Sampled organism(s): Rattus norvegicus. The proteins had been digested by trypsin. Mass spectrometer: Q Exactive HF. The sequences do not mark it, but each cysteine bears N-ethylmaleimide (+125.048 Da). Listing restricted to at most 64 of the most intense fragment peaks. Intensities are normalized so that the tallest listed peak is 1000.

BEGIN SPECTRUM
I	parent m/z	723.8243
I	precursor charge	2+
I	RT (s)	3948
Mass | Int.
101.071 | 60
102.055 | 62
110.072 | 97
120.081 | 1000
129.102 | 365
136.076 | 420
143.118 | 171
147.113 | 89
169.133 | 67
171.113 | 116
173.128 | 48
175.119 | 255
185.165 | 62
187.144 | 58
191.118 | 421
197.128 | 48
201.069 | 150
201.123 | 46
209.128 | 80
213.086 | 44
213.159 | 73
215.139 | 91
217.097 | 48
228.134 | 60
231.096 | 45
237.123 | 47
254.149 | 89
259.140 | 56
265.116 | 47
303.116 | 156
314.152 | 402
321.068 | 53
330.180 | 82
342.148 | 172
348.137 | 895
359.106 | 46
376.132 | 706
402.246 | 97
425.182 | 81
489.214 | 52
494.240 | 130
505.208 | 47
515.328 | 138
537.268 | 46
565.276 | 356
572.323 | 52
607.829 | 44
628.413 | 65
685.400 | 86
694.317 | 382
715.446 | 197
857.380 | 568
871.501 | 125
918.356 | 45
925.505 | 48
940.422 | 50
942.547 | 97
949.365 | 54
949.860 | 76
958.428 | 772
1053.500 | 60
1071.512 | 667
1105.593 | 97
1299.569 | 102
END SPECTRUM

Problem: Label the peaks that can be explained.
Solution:
175.119  y1
494.240  y4
565.276  y5
694.317  y6
857.380  y7
958.428  y8
1071.512  y9
1299.569  y10
376.132  b2
489.214  b3
259.140  y2-NH3
940.422  y8-H2O
1053.500  y9-H2O
348.137  a2
187.144  int. LT-CO
197.128  int. LT-H2O
215.139  int. LT
237.123  int. TY-CO
265.116  int. TY
314.152  int. CL-CO
342.148  int. CL
102.055  Imm-E
120.081  Imm-F
136.076  Imm-Y

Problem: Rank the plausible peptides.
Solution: FCLTYEASMTR 0.99

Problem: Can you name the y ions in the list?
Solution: y1, y4, y5, y6, y7, y8, y9 and y10.

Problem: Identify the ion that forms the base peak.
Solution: m/z 120.081 is identified as Imm-F, representing the immonium ion of phenylalanine.

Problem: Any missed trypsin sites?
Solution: Zero.